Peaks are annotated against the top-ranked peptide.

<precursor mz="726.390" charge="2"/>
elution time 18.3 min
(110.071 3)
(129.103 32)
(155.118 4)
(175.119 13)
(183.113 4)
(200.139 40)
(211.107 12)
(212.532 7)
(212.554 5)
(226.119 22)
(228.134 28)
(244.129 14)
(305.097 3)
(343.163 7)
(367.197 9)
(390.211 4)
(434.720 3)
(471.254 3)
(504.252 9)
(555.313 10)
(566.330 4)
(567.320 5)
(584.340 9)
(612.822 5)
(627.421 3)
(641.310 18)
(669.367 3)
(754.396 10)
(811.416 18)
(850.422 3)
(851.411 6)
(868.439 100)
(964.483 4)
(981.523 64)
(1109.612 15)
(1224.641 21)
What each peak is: 110.07 (imm. H), 175.12 (y_1), 200.14 (a_2), 211.11 (b_2-NH3), 228.13 (b_2), 244.13 (DK internal), 343.16 (b_3), 390.21 (y_3), 434.72 (y_8 2+), 471.25 (b_4), 504.25 (y_4), 555.31 (y_10 2+), 566.33 (b_5-H2O), 584.34 (b_5), 612.82 (y_11 2+), 641.31 (y_5), 669.37 (y_12 2+), 754.40 (y_6), 811.42 (y_7), 850.42 (y_8-H2O), 851.41 (y_8-NH3), 868.44 (y_8), 981.52 (y_9), 1109.61 (y_10), 1224.64 (y_11)
Proposed sequence: NLDKLGGLHNSQR (0.99)
Theoretical neutral mass: 1450.7641 Da | Share of listed intensity explained: 81% | Measured neutral mass: 1450.765 Da | Residues whose order the peaks leave open: S11-Q12

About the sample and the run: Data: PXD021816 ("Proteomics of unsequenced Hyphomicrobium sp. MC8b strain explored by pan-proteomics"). The sample material stems from Hyphomicrobium sp. MC8b. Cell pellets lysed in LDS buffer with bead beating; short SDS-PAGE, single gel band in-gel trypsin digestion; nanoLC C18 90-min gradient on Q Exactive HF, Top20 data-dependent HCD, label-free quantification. Sample details: strain: MC8b; material: cells; medium: mineral minimal medium; time: exponential phase; genome: PRJEB40967. Digest: trypsin. Recorded on Q Exactive HF.